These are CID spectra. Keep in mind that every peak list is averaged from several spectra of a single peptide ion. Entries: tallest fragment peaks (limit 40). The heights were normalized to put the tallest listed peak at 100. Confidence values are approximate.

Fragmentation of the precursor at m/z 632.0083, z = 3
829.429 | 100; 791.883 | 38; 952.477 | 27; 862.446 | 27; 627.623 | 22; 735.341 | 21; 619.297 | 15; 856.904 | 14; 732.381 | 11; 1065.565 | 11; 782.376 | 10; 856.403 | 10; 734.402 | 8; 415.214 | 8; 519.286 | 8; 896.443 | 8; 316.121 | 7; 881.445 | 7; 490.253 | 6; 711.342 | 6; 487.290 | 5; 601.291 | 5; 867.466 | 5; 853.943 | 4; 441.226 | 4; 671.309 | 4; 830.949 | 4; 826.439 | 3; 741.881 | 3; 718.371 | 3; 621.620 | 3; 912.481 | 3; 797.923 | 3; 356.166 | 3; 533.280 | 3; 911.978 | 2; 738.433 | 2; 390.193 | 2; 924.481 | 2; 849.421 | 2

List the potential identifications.
1) AVEILHAM[Oxidation]AIPIELSDR: very high

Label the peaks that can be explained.
y4 490.253, y5 619.297, y6 732.381, y7 829.429, y7++ 415.214, y14++ 797.923, y15++ 862.446, y16++ 911.978, b7 734.402, b8 881.445, b8++ 441.226, b9 952.477, b10 1065.565, b10++ 533.280, y5-H2O 601.291, y15-NH3++ 853.943, a9 924.481, y16++ iso1 912.481

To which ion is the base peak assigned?
The ion y7 accounts for m/z 829.429: the last 7 residues (PIELSDR), charge 1+.

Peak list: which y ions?
y4, y5, y6, y7, y14, y15 and y16.

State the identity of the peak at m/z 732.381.
m/z 732.381 represents y6, namely the last 6 residues (IELSDR), charge 1+.